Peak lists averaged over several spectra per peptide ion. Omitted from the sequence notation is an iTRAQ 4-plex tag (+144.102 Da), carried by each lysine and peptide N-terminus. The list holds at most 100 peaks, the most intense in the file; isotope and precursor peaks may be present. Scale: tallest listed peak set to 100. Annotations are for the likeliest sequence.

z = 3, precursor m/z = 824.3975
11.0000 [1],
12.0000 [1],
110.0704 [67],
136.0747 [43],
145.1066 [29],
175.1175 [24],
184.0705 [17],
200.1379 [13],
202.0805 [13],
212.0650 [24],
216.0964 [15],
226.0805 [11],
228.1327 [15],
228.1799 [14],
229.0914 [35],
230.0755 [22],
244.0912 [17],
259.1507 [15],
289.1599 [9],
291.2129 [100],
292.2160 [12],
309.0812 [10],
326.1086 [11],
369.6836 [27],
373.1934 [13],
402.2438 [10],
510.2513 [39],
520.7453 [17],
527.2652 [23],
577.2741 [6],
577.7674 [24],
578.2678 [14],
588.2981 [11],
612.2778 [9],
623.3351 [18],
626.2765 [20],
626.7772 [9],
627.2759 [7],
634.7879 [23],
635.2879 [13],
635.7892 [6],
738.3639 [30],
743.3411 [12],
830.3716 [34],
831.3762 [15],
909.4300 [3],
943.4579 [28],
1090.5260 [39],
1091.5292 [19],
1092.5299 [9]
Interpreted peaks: 110.07 immonium H | 145.11 whole tag | 175.12 y(1) | 200.14 int NI-CO | 216.10 int TN | 228.13 int NI | 229.09 int NN | 259.15 b(1) | 289.16 y(2) | 369.68 b(5)^2 | 373.19 b(2) | 510.25 b(3) | 520.75 b(8)^2 | 527.27 y(4) | 577.77 b(9)^2 | 578.27 b(9)^2 iso1 | 623.34 b(4) | 626.28 b(10)-NH3^2 | 626.78 b(10)-NH3^2 iso1 | 627.28 b(10)-NH3^2 iso2 | 634.79 b(10)^2 | 635.29 b(10)^2 iso1 | 635.79 b(10)^2 iso2 | 738.36 b(5) | 743.34 y(6) | 830.37 y(7) | 831.38 y(7) iso1 | 943.46 y(8) | 1090.53 y(9) | 1091.53 y(9) iso1 | 1092.53 y(9) iso2
Match: NNHLDSTNNNIFLSSEHTNR (prob. 0.99)
Mods: only the fixed ones
Chemical formula: C99[13C]3H159N34[15N]O37
Share of listed intensity explained: 66%
Stretches of unproven order: S6-N8, S15-E16, H17-T18

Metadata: Sample species: Plasmodium falciparum. Spectra were acquired by HCD fragmentation.